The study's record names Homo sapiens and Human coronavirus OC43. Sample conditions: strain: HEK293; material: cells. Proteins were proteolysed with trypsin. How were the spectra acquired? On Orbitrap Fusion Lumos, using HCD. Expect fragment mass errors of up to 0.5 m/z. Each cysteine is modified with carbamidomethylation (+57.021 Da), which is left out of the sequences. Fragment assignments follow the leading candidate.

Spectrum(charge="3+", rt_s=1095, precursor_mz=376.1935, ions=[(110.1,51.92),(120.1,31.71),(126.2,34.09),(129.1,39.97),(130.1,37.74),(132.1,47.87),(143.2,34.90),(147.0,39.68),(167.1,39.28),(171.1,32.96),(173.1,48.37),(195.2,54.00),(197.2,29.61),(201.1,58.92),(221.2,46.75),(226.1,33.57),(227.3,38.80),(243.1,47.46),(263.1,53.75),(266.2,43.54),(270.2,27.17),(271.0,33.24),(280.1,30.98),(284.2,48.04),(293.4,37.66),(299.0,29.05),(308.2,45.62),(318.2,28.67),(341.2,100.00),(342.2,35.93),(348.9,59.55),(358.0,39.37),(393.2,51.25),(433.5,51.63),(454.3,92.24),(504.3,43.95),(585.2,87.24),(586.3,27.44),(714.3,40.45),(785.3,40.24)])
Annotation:
147.0  y1
284.2  y2
341.2  y3
454.3  y4
585.2  y5
293.4  y5^2
714.3  y6
358.0  y6^2
785.3  y7
393.2  y7^2
243.1  b2
129.1  y1-H2O
266.2  y2-H2O
110.1  H immonium
586.3  y5 isotope
Top candidate: NQVAEMLGHK
Assignment confidence: very high
Chemical formula: C47H79N15O15S | Calculated monoisotopic mass: 1125.5601 Da | Mass error: -1.2 ppm | Intensity explained: 44% | Bond coverage: 8 of 9 | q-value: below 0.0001 | Protein's organism: Homo sapiens | Neutral mass: 1125.559 Da